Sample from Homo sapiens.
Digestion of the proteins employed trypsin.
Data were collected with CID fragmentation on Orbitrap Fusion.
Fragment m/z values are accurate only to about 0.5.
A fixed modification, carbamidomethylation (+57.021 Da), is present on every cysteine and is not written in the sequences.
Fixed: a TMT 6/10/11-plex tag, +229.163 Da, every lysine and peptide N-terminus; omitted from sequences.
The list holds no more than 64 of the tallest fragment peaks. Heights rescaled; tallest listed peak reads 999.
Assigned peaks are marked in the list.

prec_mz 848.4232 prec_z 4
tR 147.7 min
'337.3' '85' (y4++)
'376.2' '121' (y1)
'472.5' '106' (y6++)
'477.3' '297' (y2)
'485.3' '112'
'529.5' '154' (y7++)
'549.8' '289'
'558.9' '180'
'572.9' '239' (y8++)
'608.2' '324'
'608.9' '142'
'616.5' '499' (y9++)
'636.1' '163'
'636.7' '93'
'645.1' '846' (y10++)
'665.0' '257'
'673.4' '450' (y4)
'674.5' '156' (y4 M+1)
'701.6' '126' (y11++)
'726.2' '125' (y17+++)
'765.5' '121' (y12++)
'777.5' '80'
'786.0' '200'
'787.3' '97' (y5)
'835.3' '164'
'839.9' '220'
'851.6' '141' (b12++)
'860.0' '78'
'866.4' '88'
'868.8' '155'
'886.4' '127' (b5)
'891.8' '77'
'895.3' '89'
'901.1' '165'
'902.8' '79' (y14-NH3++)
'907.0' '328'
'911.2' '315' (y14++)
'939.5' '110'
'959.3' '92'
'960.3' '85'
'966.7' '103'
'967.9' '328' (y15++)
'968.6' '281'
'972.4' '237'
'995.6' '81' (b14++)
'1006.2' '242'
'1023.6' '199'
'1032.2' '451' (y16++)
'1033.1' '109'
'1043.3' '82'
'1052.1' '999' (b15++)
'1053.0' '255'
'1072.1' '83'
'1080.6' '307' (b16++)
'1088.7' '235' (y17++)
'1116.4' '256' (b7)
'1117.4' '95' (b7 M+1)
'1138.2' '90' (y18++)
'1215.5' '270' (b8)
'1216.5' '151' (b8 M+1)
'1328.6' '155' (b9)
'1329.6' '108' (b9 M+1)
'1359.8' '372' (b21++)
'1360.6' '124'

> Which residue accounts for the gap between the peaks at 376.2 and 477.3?
Taking the difference yields 101.1, in agreement with threonine (T), residue mass 101.0.

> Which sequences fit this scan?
{"EGYCFTEVLQNMCQIGSSNRNPVTK": "99%"}

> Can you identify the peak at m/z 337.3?
The signal at m/z 337.3 is annotated y4++: the last 4 residues (PVTK), charge 2+.

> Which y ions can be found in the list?
y1, y2, y4, y5, y6, y7, y8, y9, y10, y11, y12, y14, y15, y16, y17 and y18.

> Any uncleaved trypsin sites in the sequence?
1, after R20.

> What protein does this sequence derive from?
Fibrillin-1 (FBN1, P35555), residues 2336 to 2360.